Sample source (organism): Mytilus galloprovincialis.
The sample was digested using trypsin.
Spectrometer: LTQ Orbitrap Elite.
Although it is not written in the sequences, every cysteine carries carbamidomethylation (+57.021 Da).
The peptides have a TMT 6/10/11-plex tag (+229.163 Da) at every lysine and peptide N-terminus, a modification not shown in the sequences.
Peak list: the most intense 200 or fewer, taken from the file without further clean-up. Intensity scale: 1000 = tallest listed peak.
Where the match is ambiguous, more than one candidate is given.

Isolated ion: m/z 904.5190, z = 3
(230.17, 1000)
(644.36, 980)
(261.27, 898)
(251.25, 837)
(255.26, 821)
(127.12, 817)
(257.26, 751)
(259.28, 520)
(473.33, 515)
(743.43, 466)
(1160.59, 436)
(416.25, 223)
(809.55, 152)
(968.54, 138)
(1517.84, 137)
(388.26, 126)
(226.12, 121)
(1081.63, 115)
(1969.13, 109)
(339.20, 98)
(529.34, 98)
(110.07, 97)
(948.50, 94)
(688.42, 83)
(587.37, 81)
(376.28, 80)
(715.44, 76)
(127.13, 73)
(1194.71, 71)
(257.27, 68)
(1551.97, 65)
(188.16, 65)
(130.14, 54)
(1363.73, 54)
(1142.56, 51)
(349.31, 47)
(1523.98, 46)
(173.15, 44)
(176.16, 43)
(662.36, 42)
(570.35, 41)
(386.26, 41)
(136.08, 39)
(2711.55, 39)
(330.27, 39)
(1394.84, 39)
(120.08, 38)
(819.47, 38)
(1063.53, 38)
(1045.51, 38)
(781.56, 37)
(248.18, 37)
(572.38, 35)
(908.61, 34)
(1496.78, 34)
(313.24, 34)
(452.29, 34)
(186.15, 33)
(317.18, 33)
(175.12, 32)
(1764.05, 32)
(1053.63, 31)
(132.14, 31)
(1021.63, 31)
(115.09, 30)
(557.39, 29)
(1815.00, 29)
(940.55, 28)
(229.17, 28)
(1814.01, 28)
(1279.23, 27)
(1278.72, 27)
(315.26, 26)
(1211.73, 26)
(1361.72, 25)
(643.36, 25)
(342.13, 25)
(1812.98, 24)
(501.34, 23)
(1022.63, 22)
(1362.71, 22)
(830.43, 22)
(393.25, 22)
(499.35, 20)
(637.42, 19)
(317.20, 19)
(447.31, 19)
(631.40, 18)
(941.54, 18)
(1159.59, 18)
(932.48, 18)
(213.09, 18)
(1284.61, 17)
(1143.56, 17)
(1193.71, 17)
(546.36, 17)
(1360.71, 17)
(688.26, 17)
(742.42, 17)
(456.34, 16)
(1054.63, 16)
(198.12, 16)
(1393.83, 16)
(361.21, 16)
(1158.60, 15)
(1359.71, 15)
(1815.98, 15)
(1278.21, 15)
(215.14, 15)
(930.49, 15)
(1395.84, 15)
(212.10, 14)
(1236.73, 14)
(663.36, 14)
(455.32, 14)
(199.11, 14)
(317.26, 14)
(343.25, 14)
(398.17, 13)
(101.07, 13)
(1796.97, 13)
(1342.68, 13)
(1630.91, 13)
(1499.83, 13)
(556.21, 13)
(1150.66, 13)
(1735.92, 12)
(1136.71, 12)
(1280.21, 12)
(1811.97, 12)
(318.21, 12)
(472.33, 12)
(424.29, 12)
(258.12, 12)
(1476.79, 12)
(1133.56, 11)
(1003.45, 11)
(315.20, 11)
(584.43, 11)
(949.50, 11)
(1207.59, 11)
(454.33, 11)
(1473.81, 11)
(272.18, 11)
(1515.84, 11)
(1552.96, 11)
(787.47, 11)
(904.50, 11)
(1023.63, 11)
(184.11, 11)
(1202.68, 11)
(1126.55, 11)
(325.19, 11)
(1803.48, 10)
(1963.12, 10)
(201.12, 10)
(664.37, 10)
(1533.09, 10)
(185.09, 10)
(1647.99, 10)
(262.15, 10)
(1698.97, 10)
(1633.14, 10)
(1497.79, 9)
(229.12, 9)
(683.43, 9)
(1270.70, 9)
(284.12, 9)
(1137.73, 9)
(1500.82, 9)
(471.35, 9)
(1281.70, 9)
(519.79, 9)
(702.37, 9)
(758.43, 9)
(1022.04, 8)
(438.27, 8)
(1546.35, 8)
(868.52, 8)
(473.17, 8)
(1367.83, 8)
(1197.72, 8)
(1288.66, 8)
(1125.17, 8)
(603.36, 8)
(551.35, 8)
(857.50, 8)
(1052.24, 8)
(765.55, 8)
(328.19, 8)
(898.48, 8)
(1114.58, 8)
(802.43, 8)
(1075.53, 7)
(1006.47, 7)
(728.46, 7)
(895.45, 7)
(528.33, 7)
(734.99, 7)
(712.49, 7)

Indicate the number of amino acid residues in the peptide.
Length: 17 residues.

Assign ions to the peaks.
whole tag at 230.17, b3 at 644.36, reporter ion at 127.12, y2 at 473.33, b4 at 743.43, y8 at 1160.59, b1 at 416.25, int PQLIK at 809.55, b6 at 968.54, y9 at 1517.84, a1 at 388.26, b7 at 1081.63, y13 at 1969.13, int PQL at 339.20, b2 at 529.34, y6 at 948.50, y4 at 688.42, y3 at 587.37, y1 at 376.28, a4 at 715.44, reporter ion at 127.13, b8 at 1194.71, b9 at 1551.97, reporter ion at 130.14, a9 at 1523.98, y3-NH3 at 570.35, precursor at 2711.55, y5 at 819.47, y7 at 1063.53, y7-H2O at 1045.51, int PQLI at 452.29, b11 at 1764.05, a7 at 1053.63, a6 at 940.55, int PDE at 342.13, a2 at 501.34, int PDEMTN at 688.26, y6-H2O at 930.49, y2-H2O at 455.32, imm Q at 101.07, y10 at 1630.91, y9-H2O at 1499.83, int LIK at 584.43, y6 isotope at 949.50, int VPQ at 325.19, int IKPD at 683.43, int VPQL at 438.27, int PDEM at 473.17, int LDV at 328.19, y5-NH3 at 802.43, int QLIK at 712.49

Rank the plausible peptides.
- WLDVPQLIKPDEMTNPK (confidence 99%)

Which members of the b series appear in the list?
b1, b2, b3, b4, b6, b7, b8, b9 and b11.

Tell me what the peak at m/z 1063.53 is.
m/z 1063.53 represents y7, namely the last 7 residues (DEMTNPK), charge 1+.